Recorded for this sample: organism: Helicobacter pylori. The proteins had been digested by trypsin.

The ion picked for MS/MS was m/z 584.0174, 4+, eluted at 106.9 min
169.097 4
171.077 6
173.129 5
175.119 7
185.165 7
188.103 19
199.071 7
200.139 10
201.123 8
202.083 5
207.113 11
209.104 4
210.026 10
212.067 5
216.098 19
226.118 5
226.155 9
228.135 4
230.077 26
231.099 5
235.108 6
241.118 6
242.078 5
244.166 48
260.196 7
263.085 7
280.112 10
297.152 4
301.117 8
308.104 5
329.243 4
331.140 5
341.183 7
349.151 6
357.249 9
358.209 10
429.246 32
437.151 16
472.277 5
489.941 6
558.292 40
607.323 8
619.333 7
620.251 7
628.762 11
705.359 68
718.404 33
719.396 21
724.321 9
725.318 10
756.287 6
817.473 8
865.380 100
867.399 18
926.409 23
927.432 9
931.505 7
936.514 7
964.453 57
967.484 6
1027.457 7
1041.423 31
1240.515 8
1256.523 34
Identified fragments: 188.103 is a2 | 199.071 is b2-NH3 | 202.083 is ND-CO internal | 216.098 is b2 | 226.155 is y2-H2O | 230.077 is ND internal | 244.166 is y2 | 341.183 is y3-NH3 | 358.209 is y3 | 429.246 is y4 | 437.151 is C[Carbamidomethyl]FE internal | 558.292 is y5 | 620.251 is b12-NH3++ | 628.762 is b12++ | 705.359 is y6 | 725.318 is b7 | 865.380 is y7 | 964.453 is y8 | 1027.457 is b10 | 1256.523 is b12
Candidates, best first:
#1 NTDGIHSSTNNDIVC[Carbamidomethyl]FEANPK | 90%
#2 NTDSIHSSANNDIVC[Carbamidomethyl]FEANPK | 5%
More than one peptide fits the precursor and some of the fragments.
Mods: carbamidomethylation on C15 | Calculated mass: 2332.0390 Da